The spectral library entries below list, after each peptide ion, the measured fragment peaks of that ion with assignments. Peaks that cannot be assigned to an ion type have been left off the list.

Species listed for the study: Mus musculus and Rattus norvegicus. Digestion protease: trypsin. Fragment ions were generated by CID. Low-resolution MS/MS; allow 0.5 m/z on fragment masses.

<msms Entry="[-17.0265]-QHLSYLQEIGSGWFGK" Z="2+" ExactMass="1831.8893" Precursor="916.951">
<mz_values>351.3 362.2 431.3 449.3 594.4 612.4 681.4 720.5 725.4 738.4 851.5 853.5 962.6 980.6 982.7 1095.6 1108.7 1152.7 1221.6 1278.7 1384.8 1454.8 1471.8 1482.7 1584.9 1629.8</mz_values>
<intensity_values>11 24 24 13 54 17 16 8 21 100 37 36 11 54 74 55 60 14 53 10 21 9 36 8 10 16</intensity_values>
<label>"y_3" "b_3" "b_4-H2O" "b_4" "y_5" "b_5" "y_6" "y_7-H2O" "b_6" "y_7" "y_8" "b_7" "y_9-H2O" "y_9" "b_8" "b_9" "y_10" "b_10" "y_11" "b_12-H2O" "y_12" "y_13-NH3 or a_13" "y_13" "b_13" "y_14" "b_14"</label>
</msms>
Match confidence: 99%